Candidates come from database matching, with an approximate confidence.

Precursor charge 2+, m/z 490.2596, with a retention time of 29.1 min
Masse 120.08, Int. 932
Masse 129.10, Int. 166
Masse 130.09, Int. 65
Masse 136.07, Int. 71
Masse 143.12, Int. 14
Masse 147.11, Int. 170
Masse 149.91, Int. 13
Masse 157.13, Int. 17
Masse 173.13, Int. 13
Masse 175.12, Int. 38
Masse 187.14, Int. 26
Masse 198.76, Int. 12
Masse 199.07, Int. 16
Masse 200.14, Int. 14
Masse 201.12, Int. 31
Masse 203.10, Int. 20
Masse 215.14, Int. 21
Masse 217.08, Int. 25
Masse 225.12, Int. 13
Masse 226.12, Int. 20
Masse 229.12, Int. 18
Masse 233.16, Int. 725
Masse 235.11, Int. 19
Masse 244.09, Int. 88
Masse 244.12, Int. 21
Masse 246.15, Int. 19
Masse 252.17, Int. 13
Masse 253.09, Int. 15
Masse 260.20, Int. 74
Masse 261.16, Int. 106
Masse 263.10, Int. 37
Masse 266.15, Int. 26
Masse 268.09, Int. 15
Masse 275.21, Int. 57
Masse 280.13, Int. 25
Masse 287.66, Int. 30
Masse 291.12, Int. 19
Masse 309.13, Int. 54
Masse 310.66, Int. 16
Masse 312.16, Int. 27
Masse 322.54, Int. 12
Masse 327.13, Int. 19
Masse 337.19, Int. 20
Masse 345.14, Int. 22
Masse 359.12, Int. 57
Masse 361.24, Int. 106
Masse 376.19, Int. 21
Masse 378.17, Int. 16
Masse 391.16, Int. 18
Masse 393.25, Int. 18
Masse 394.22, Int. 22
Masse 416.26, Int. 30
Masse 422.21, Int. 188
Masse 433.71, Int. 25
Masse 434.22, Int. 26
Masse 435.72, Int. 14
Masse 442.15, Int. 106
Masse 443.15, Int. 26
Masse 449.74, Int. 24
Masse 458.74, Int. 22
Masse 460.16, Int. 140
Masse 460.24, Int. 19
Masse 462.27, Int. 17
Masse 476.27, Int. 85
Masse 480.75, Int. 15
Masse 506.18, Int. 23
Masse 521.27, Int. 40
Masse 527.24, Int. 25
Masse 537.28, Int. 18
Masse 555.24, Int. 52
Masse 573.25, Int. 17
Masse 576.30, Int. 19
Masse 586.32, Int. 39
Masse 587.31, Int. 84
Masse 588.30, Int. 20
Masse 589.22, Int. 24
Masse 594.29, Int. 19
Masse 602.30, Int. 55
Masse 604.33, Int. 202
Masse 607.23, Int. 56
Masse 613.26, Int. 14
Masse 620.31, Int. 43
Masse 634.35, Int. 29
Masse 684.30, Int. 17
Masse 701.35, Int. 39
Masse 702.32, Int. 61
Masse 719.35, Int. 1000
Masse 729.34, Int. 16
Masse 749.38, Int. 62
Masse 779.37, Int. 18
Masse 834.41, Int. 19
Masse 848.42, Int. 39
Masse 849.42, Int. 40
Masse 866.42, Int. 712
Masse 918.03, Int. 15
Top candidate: LFDQDTIK
Match confidence: 0.99
Modified residues: none
Chemical formula: C44H70N10O15
Calculated monoisotopic mass: 978.5022 Da
Precursor error: +2.5 ppm
Intensity explained: 72%
Backbone bonds with an ion: 7 of 7
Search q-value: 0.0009
From protein: Transcription elongation factor SPT5 (spt-5, Q21338)
Location: 342-349
Species: Caenorhabditis elegans
Peak assignments:
147.11	y1+
260.20	y2+
361.24	y3+
476.27	y4+
604.33	y5+
719.35	y6+
866.42	y7+
433.71	y7++
261.16	b2+
129.10	y1-H2O+
130.09	y1-NH3+
586.32	y5-H2O+
587.31	y5-NH3+
701.35	y6-H2O+
702.32	y6-NH3+
233.16	a2+
187.14	internal-TI-CO
199.07	internal-DT-H2O
215.14	internal-TI
217.08	internal-DT
235.11	internal-FD-CO
244.09	internal-DQ
263.10	internal-FD
359.12	internal-DQD
460.16	internal-DQDT
120.08	imm F
434.22	y7++ M+1

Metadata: The sample was prepared from Caenorhabditis elegans. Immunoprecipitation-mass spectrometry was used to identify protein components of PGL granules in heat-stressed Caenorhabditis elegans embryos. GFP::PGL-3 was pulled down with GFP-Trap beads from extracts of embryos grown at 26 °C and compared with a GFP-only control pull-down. Sample details: material: embryos; treatment: heat stress (26 °C); extract: GFP-Trap immunoprecipitation. Digestion: trypsin. Mass spectrometer: Orbitrap Exploris 480. Fragmentation method: HCD.